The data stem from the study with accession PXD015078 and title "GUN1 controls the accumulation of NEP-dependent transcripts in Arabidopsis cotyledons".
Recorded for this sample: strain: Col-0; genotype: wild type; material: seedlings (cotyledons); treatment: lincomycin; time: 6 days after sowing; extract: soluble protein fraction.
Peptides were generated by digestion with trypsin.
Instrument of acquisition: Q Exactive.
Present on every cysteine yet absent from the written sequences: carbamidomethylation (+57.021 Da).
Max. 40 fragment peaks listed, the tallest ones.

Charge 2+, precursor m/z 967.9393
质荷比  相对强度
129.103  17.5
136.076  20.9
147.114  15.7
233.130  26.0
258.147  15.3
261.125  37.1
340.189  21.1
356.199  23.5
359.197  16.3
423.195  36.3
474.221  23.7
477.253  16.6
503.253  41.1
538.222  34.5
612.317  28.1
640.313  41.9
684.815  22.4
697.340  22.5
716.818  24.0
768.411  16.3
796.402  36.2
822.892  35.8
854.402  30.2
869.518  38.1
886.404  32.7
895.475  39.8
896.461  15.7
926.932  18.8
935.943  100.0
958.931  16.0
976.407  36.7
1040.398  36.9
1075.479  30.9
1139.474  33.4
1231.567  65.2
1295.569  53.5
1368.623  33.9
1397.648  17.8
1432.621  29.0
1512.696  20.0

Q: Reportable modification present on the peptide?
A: Yes, the peptide bears oxidation on M14.

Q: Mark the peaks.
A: 147.114: y1 +K, 423.195: y3 +M[Oxidation]E, 538.222: y4 +D, 1040.398: y8, 1139.474: y9 +V, 1295.569: y11 +GV, 1432.621: y12 +H, 716.818: y12²⁺, 886.404: y15²⁺ +PIE, 261.125: b2 +YP, 503.253: b4 +IE, 640.313: b5 +H, 697.340: b6 +G, 796.402: b7 +V, 895.475: b8 +V, 1397.648: b12, 1512.696: b13 +D, 129.103: y1-H2O, 258.147: y2-H2O, 359.197: y3-CH4SO, 474.221: y4-CH4SO, 976.407: y8-CH4SO, 1075.479: y9-CH4SO, 1231.567: y11-CH4SO, 1368.623: y12-CH4SO, 684.815: y12-CH4SO²⁺, 854.402: y15-CH4SO²⁺, 356.199: b3-H2O, 233.130: a2, 612.317: a5, 768.411: a7, 935.943: p-CH4SO²⁺, 958.931: p-H2O²⁺, 340.189: int. PIE, 136.076: imm(Y)

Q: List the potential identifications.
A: YPIEHGVVSNWDDM[Oxidation]EK, probability 99%

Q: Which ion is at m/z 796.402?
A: The peak at m/z 796.402 is assigned to b7, which represents the first 7 residues (YPIEHGV), charge 1+.

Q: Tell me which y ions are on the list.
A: y1, y3, y4, y8, y9, y11, y12 and y15.

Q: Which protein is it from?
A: Actin-8 (ACT8, Q96293), residues 71 to 86 (other genes whose proteins hold it: 5).